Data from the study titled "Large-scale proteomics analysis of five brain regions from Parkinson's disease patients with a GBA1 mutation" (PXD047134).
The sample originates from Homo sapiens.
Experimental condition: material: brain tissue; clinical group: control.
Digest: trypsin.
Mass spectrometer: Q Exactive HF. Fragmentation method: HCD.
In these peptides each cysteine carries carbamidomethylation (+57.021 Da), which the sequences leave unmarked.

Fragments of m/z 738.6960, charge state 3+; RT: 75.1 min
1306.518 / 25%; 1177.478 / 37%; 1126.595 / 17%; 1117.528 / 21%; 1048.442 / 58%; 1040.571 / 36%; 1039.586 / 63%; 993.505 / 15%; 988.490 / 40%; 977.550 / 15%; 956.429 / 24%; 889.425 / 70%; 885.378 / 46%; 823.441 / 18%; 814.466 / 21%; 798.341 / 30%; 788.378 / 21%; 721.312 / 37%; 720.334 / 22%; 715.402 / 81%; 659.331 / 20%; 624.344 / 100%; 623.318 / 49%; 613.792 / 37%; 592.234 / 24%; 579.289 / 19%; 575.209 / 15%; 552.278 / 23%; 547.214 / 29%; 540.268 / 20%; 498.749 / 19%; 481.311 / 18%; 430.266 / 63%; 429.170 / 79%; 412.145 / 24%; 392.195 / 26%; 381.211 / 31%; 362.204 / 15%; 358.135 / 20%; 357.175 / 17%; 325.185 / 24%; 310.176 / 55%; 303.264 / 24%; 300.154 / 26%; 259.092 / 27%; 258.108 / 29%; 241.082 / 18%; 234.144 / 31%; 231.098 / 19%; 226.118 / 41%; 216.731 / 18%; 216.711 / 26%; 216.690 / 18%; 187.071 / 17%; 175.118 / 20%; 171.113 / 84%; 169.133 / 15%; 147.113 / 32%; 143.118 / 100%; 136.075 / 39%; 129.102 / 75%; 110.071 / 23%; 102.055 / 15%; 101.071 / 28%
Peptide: KAVSMHEVNTEVTENDPVSK (very strong)
PTMs: none
Molecular formula: C92H152N26O35S
Precursor mass error: +1.2 ppm
Share of listed intensity explained: 24%
Bond coverage: 10 of 19
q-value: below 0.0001
Protein match: Sodium/calcium exchanger 1 (SLC8A1, P32418)
Organism: Homo sapiens
Neutral mass: 2213.066 Da
Matched peaks:
1306.518 / 25% [none]; 1177.478 / 37% [none]; 1126.595 / 17% [none]; 1117.528 / 21% [y10]; 1048.442 / 58% [none]; 1040.571 / 36% [none]; 1039.586 / 63% [none]; 993.505 / 15% [none]; 988.490 / 40% [y9]; 977.550 / 15% [none]; 956.429 / 24% [none]; 889.425 / 70% [y8]; 885.378 / 46% [none]; 823.441 / 18% [none]; 814.466 / 21% [none]; 798.341 / 30% [none]; 788.378 / 21% [y7]; 721.312 / 37% [none]; 720.334 / 22% [none]; 715.402 / 81% [none]; 659.331 / 20% [y6]; 624.344 / 100% [none]; 623.318 / 49% [none]; 613.792 / 37% [b11++]; 592.234 / 24% [none]; 579.289 / 19% [none]; 575.209 / 15% [none]; 552.278 / 23% [none]; 547.214 / 29% [none]; 540.268 / 20% [b10-H2O++]; 498.749 / 19% [b9++]; 481.311 / 18% [none]; 430.266 / 63% [y4]; 429.170 / 79% [none]; 412.145 / 24% [none]; 392.195 / 26% [b7++]; 381.211 / 31% [none]; 362.204 / 15% [none]; 358.135 / 20% [none]; 357.175 / 17% [none]; 325.185 / 24% [none]; 310.176 / 55% [none]; 303.264 / 24% [none]; 300.154 / 26% [none]; 259.092 / 27% [none]; 258.108 / 29% [none]; 241.082 / 18% [none]; 234.144 / 31% [y2]; 231.098 / 19% [none]; 226.118 / 41% [none]; 216.731 / 18% [none]; 216.711 / 26% [none]; 216.690 / 18% [none]; 187.071 / 17% [none]; 175.118 / 20% [none]; 171.113 / 84% [none]; 169.133 / 15% [none]; 147.113 / 32% [y1]; 143.118 / 100% [none]; 136.075 / 39% [none]; 129.102 / 75% [y1-H2O]; 110.071 / 23% [imm H]; 102.055 / 15% [imm E]; 101.071 / 28% [none]